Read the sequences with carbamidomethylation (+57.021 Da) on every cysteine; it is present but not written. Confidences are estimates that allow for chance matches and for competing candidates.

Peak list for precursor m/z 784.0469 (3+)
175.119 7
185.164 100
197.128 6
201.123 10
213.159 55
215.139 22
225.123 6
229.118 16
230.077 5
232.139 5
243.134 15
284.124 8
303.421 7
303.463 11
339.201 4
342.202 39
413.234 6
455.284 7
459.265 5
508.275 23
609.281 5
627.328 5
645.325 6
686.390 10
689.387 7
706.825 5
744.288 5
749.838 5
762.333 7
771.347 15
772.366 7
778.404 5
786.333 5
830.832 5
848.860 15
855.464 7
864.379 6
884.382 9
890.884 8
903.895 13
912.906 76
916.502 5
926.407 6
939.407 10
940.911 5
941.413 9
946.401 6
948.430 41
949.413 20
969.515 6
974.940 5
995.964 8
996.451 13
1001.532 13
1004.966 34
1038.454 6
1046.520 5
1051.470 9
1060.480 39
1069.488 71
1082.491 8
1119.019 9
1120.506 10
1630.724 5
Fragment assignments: 185.164 (a2), 912.906 (y15++), 1069.488 (y18++), 213.159 (b2), 948.430 (y16++), 1060.480 (y18-H2O++), 342.202 (b3), 1004.966 (y17++), 508.275 (y4), 215.139 (internal EL-CO), 229.118 (internal VE), 243.134 (internal EL), 771.347 (y12++), 903.895 (y15-H2O++), 996.451 (y17-NH3++), 201.123 (internal VE-CO), 939.407 (y16-H2O++), 1119.019 (y19++), 995.964 (y17-H2O++), 284.124 (internal PAD), 455.284 (b4), 855.464 (y7), 762.333 (y12-H2O++), 864.379 (y14++), 969.515 (y8), 645.325 (y5), 225.123 (internal EL-H2O), 627.328 (y5-H2O), 706.825 (y11++)
Putative peptide: LVELAPADELYENPLHPYTK and a calcium ion in place of two protons (+37.947 Da), position not fixed by the fragments
Est. probability: 0.90
From protein: Oligopeptide ABC transporter ATP-binding protein (BATR1942_03370, A0ABN3Z9S8); Species: Bacillus atrophaeus; Measured neutral mass: 2349.119 Da

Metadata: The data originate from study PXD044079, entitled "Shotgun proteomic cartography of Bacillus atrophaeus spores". The sample comes from Bacillus atrophaeus ATCC 9372. Digest: trypsin. Acquisition instrument: Q Exactive HF.